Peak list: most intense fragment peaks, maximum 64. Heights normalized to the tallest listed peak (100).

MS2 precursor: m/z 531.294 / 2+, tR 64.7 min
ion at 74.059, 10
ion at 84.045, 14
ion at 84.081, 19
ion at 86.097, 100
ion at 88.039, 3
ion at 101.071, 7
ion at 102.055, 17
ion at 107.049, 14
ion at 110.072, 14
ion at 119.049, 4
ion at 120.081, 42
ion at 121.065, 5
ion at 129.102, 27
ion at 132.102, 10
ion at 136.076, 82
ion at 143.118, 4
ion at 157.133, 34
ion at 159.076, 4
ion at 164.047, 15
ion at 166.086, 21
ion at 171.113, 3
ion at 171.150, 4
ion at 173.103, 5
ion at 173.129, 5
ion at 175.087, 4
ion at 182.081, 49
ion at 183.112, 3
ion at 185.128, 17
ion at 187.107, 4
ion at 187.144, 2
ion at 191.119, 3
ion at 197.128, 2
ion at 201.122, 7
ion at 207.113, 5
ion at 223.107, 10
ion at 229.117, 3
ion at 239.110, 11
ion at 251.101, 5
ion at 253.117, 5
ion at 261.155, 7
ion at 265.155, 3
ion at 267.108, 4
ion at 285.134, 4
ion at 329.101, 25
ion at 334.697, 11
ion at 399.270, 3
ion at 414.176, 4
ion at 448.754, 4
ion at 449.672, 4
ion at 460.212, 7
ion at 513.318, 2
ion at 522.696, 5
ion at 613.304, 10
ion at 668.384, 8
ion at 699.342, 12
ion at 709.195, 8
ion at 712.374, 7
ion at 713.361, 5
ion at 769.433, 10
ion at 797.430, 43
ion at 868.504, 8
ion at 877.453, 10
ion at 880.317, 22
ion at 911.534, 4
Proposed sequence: ALAKFHEVF
ID confidence: 0.85
Lower-ranked matches: none found
Molecular formula: C52H76N12O12; Calculated mass: 1060.5706 Da; From protein: Nuclear cap-binding protein subunit 1 (NCBP1, Q09161); Measured neutral mass: 1060.573 Da
Ions assigned:
mz,ion
166.086,y1
265.155,y2
877.453,y7
185.128,b2
668.384,b6
334.697,b6^2
797.430,b7
448.754,b8^2
513.318,b5-18
157.133,a2
769.433,a7
414.176,internal FHE
84.045,E-18 immonium
84.081,K-17 immonium
86.097,L/I immonium
102.055,E immonium
110.072,H immonium
120.081,F immonium

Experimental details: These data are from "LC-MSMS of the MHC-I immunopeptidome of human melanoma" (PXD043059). Organism: Homo sapiens. No protease digestion was performed before the peptides were measured. Data acquired on orbitrap.